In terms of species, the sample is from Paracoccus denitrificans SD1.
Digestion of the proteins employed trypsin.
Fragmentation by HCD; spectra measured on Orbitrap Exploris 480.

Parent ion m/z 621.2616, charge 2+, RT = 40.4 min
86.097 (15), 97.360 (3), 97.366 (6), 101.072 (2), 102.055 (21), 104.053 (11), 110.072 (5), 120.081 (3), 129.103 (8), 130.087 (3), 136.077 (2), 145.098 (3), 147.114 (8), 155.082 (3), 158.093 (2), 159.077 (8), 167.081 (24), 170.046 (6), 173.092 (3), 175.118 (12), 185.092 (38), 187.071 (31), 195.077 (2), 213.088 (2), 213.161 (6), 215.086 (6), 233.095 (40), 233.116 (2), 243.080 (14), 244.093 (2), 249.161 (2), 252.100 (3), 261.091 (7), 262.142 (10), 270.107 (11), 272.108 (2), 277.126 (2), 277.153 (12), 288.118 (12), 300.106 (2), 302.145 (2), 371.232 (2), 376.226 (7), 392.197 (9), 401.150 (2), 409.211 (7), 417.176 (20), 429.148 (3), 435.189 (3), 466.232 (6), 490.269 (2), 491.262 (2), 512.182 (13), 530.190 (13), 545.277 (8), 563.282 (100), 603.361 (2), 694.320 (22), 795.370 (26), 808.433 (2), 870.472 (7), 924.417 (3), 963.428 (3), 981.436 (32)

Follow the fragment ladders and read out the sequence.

Precursor record: m/z 621.2616 | charge 2+ | neutral mass 1240.509 Da.

y ladder, starting at 19.018 for water plus a proton, read from the C-terminus:
y1 147.114: +128.096 = K
y2 262.142: +115.028 = D
y3 409.211: +147.069 = F
y4 466.232: +57.021 = G
y5 563.282: +97.050 = P
y6 694.320: +131.038 = M
y7 795.370: +101.050 = T
y8 924.417: +129.047 = E
y9 981.436: +57.019 = G
Taking the last y ion from MH+ leaves 260.08 = perhaps E + M (order unknown)

So far the sequence reads [260.08]GETMPGFDK, with masses in place of the unread parts.

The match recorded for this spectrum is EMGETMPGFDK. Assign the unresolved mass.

The gap of 260.08 is EM, calculated 260.083.
The peptide's calculated mass is 1240.510 Da.

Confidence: 99%
Peak identities: y1 (147.114) | y2 (262.142) | y3 (409.211) | y4 (466.232) | y5 (563.282) | y6 (694.320) | y7 (795.370) | y8 (924.417) | y9 (981.436) | b2 (261.091) | y1-H2O (129.103) | y1-NH3 (130.087) | y5-H2O (545.277) | y9-H2O (963.428) | b2-H2O (243.080) | b3-H2O (300.106) | b4-H2O (429.148) | b5-H2O (530.190) | a1 (102.055) | a2 (233.095) | internal PG (155.082) | internal GE-CO (159.077) | internal GE (187.071) | internal GET-H2O (270.107) | internal GET (288.118) | internal PGFD (417.176) | immonium M (104.053) | immonium F (120.081)